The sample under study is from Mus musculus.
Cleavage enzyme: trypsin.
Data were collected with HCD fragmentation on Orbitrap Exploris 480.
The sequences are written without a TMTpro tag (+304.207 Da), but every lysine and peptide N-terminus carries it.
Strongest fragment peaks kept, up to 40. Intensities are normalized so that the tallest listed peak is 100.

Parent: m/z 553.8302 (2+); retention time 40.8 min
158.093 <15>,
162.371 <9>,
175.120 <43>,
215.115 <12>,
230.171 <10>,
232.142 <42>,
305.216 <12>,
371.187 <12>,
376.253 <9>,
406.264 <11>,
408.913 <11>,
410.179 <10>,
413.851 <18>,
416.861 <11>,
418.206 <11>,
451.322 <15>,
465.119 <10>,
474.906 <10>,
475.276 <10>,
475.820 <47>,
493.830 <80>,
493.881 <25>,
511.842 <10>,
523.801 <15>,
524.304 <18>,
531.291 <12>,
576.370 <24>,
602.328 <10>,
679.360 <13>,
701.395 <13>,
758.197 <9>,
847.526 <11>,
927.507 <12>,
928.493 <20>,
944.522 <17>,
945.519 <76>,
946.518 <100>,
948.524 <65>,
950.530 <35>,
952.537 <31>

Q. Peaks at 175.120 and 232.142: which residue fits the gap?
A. The gap amounts to 57.022; the matching residue is glycine (G) at residue mass 57.021.

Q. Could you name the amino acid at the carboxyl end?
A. Arginine, symbol R.

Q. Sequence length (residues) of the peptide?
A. It contains 8 residues.

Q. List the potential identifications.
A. {"TVAIGEGR": "high"}

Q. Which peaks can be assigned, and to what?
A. y1 = 175.120, y2 = 232.142, b3 = 576.370, y1-NH3 = 158.093, y7 = 701.395, y5 = 531.291, y2-NH3 = 215.115, whole tag = 305.216, b1 = 406.264, y4 = 418.206, y6 = 602.328

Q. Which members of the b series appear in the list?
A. b1 and b3.

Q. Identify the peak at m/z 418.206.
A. The peak at m/z 418.206 belongs to y4, i.e. the last 4 residues (GEGR), charge 1+.

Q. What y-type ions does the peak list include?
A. y1, y2, y4, y5, y6 and y7.

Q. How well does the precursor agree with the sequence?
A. The theoretical value, m/z 553.8281, yields a relative error of +3.8 ppm.